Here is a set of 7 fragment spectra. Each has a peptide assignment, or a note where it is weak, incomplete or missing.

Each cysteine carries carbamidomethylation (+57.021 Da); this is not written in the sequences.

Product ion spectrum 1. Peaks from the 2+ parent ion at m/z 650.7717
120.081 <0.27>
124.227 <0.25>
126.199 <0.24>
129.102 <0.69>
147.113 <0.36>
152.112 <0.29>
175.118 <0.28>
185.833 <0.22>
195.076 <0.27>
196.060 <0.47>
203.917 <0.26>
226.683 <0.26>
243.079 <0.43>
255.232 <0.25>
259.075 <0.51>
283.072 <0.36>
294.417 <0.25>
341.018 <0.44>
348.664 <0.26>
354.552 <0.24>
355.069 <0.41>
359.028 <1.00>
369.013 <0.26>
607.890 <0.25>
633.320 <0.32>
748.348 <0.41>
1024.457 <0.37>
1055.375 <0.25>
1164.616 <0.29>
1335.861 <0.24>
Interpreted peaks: nothing assigned
Best match: not identified

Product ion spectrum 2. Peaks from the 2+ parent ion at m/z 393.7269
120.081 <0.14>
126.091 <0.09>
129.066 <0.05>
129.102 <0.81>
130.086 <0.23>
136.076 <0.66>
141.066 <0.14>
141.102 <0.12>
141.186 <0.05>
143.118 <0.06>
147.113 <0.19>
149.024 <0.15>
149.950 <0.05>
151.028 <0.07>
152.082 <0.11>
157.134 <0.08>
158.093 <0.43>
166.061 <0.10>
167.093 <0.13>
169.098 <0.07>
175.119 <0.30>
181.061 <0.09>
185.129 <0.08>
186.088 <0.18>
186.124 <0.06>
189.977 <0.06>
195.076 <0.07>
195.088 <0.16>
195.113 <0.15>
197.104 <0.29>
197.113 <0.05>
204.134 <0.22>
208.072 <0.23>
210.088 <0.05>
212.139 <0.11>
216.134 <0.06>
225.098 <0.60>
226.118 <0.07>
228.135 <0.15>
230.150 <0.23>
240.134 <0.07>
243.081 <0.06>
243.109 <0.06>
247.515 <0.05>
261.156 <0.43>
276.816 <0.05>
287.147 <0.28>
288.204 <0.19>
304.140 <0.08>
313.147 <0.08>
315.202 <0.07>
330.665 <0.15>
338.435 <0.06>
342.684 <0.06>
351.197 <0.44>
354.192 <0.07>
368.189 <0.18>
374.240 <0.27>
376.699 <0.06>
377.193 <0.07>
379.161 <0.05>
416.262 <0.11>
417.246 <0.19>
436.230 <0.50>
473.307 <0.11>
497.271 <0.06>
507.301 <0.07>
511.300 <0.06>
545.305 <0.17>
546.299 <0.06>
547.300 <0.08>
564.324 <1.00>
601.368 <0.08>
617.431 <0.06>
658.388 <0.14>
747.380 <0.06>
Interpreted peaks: 175.12 [y1 +R], 288.20 [y2 +L], 417.25 [y3 +E], 545.31 [y4 +Q], 658.39 [y5 +L], 129.07 [b2 +AG], 158.09 [y1-NH3]
Best match: AGLQELR, weak, 60% or QGLAELR, very weak, 10%
More than one peptide fits the precursor and some of the fragments.

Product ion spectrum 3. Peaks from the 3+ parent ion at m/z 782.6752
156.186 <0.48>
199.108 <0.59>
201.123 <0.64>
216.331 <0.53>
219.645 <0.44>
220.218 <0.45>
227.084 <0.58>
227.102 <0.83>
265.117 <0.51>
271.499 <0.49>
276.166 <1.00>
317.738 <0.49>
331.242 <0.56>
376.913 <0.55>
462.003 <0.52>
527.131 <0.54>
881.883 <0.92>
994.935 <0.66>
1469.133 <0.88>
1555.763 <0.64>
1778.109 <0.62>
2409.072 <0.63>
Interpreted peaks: nothing assigned
Best match: unidentified

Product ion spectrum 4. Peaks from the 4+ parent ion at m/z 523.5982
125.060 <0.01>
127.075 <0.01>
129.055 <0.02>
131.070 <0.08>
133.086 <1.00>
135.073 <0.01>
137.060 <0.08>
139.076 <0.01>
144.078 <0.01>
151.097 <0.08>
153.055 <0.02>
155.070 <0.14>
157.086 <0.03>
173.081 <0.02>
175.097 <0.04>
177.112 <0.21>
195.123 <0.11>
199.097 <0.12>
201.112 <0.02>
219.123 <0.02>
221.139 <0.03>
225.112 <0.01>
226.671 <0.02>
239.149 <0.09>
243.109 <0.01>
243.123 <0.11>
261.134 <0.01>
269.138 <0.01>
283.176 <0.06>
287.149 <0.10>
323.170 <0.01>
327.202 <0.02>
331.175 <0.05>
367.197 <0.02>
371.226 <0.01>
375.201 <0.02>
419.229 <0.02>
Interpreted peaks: nothing assigned
Best match: no peptide assigned

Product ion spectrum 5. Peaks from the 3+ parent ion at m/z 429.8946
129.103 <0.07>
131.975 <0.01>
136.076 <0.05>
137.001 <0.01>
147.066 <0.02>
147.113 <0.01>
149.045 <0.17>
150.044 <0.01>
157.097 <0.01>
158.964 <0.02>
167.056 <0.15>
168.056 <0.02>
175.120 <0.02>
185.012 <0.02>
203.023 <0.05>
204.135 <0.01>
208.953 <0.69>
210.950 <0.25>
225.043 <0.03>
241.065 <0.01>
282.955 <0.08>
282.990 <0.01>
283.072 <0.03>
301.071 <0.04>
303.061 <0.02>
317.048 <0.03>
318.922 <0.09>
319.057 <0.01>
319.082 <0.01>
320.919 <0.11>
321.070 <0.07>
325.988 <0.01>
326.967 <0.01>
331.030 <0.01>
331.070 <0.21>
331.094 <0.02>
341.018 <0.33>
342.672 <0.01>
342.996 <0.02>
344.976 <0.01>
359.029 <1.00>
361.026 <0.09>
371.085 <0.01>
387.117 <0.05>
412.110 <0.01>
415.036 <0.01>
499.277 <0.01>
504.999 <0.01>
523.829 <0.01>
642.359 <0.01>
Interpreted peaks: nothing assigned
Best match: no peptide assigned

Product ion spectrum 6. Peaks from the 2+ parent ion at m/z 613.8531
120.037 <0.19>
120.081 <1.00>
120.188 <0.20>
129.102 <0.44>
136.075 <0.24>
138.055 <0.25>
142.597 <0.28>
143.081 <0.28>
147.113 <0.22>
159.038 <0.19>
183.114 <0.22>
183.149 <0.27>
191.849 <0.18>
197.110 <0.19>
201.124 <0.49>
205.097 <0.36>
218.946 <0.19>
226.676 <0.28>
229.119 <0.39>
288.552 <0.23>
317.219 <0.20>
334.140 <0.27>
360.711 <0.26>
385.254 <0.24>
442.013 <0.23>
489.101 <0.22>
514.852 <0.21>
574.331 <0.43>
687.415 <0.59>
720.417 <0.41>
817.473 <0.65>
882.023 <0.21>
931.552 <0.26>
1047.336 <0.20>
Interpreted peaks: 147.11 [y1 +K], 574.33 [b5], 687.42 [b6 +I], 129.10 [y1-H2O], 136.08 [imm. Y]
Best match: KGIM[+15.9949]KIMVYK, very weak, 25% or KGIMKIM[+15.9949]VYK, very weak, 5%
The peaks do not settle the modification site.

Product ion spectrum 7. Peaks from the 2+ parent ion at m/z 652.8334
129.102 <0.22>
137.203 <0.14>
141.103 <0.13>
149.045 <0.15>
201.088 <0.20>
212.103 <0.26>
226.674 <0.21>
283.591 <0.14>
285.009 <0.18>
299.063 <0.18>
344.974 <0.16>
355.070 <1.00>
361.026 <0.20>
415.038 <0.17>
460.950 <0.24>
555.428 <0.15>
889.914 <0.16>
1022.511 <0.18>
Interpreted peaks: 1022.51 [y10], 212.10 [b2 +NP]
Best match: NPAVLSAASFDGR, weak, 50%

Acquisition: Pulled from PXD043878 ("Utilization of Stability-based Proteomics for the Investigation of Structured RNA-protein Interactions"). The sample was prepared from Homo sapiens. Conditions of this sample: strain: LNCaP; material: nuclear lysate. The protease used was trypsin. MS instrument: Orbitrap Exploris 480 | fragmentation: HCD.